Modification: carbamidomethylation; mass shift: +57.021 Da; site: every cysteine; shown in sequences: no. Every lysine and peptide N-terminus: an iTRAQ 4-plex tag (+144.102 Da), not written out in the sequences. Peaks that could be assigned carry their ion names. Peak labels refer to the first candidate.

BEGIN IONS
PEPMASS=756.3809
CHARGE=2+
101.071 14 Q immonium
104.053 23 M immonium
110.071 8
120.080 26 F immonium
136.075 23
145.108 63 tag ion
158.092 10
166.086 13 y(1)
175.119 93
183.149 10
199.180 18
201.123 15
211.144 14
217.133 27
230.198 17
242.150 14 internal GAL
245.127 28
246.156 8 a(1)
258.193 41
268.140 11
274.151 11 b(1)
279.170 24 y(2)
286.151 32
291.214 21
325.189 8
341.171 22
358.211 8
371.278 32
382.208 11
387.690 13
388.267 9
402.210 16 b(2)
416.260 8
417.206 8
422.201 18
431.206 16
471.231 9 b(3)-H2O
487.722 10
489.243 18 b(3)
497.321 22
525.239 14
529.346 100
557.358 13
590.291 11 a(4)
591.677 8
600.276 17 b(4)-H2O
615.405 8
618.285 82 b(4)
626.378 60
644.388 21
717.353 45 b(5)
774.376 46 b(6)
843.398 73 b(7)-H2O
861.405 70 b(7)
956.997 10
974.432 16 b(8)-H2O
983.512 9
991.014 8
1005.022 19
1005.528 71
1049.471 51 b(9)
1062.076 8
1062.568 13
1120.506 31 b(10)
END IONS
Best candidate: EQSEVGSMGALLF (99%)
Mods: only the fixed ones | Formula: C63[13C]3H106N15[15N]O22S | Matched intensity: 43% | Cleavages seen: 11 of 12 | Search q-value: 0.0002 | Protein match: Protein transport protein Sec61 subunit alpha isoform 1 (Sec61a1, P61620) | Protein positions: 464-476

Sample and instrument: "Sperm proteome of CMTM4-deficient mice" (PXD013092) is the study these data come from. In terms of species, the sample is from Mus musculus. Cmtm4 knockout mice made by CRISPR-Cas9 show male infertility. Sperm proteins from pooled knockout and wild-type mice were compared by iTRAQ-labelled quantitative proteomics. Sample details: material: sperm; itraq mix: Cmtm4 knockout and wild type. Protein cleavage by trypsin. Spectrometer: Q Exactive.